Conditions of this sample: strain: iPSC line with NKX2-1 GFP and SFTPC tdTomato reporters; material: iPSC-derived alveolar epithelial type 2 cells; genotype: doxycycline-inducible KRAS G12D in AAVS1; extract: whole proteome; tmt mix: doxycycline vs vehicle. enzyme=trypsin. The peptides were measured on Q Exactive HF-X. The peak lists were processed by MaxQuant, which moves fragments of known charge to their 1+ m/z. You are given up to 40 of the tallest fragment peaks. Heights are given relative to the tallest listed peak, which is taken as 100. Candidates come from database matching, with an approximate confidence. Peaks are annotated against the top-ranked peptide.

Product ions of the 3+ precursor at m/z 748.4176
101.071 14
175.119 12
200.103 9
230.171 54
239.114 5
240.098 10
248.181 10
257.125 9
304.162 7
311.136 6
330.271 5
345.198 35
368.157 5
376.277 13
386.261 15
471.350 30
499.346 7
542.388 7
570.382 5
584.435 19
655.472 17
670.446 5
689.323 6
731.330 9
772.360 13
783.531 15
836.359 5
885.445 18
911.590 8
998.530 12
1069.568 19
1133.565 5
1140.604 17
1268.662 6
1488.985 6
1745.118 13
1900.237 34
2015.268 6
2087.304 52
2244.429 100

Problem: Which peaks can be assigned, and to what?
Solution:
175.119 y1
304.162 y2
689.323 y5
836.359 y6
1133.565 y9
471.350 b2
584.435 b3
655.472 b4
783.531 b5
911.590 b6
772.360 y6-CH4SO
885.445 y7-CH4SO
998.530 y8-CH4SO
1069.568 y9-CH4SO
1140.604 y10-CH4SO
1268.662 y11-CH4SO
101.071 imm(Q)
230.171 whole tag

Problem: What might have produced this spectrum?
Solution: LK(tmt)LAQQQAALLM(ox)QQEER
Posterior probability: 99%